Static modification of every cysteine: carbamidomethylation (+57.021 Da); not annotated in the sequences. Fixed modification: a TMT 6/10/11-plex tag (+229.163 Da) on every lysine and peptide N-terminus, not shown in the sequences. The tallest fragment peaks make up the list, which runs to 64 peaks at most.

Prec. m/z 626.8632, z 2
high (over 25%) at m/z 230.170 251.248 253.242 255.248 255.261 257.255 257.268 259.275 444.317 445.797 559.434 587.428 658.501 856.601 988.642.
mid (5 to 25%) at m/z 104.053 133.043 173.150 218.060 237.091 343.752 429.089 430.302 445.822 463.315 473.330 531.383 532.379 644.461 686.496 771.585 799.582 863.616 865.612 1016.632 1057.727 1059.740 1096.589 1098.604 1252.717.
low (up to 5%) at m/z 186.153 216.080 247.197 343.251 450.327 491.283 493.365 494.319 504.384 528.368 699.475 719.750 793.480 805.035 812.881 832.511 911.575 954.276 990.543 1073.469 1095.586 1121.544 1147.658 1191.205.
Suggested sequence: KVIGCMS
Assignment confidence: 80%
Annotated peaks: 104.053 = immonium M | 133.043 = immonium C(cam) | 230.170 = whole tag | 237.091 = y2 | 559.434 = a1 | 587.428 = b1 | 658.501 = a2 | 686.496 = b2 | 771.585 = a3 | 799.582 = b3 | 856.601 = b4 | 988.642 = a5 | 1016.632 = b5 | 1252.717 = prec

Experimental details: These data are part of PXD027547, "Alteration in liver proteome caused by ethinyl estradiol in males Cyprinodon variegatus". The analysed material came from Cyprinodon variegatus. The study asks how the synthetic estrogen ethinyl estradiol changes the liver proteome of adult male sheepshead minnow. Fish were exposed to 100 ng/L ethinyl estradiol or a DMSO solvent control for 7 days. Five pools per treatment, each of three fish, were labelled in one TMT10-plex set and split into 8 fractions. Recorded for this sample: run type: fraction series; material: liver; sex: male; TMT mix: 5 ethinyl estradiol 100 ng/L pools and 5 solvent control (DMSO) pools; time: 7 days exposure. The proteins underwent trypsin digestion. Instrument of acquisition: LTQ Orbitrap Elite.